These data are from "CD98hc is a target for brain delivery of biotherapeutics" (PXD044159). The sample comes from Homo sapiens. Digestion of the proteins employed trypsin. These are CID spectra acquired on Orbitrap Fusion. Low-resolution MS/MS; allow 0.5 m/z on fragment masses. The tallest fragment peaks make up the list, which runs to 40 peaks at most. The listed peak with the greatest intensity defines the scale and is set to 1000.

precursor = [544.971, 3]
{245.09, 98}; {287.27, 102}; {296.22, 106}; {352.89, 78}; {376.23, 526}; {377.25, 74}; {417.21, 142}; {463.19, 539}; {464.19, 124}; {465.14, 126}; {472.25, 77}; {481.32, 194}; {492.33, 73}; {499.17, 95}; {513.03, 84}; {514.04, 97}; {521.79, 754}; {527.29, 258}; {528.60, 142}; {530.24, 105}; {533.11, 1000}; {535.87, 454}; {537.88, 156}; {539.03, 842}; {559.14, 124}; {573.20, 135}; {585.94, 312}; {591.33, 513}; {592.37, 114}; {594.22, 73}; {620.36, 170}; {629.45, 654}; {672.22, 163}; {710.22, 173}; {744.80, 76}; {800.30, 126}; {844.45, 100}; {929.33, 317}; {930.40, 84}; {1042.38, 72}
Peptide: QSTEILQELQSK[TMT6plex], probability 99%
Calculated mass: 1631.8933 Da; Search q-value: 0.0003; Neutral mass: 1631.891 Da; Residues whose order the peaks leave open: Q1-E4
Peak labels: 296.22 y3^2; 352.89 y4^2; 376.23 y1; 377.25 y1 iso1; 417.21 y5^2; 463.19 y2; 464.19 y2 iso1; 465.14 b8^2; 472.25 y6-H2O^2; 481.32 y6^2; 521.79 b9^2; 537.88 y7^2; 539.03 parent-H2O^3; 559.14 b5; 573.20 y3-H2O; 585.94 b10^2; 591.33 y3; 592.37 y3 iso1; 594.22 y8^2; 620.36 b11-H2O^2; 629.45 b11^2; 672.22 b6; 800.30 b7; 929.33 b8; 930.40 b8 iso1; 1042.38 b9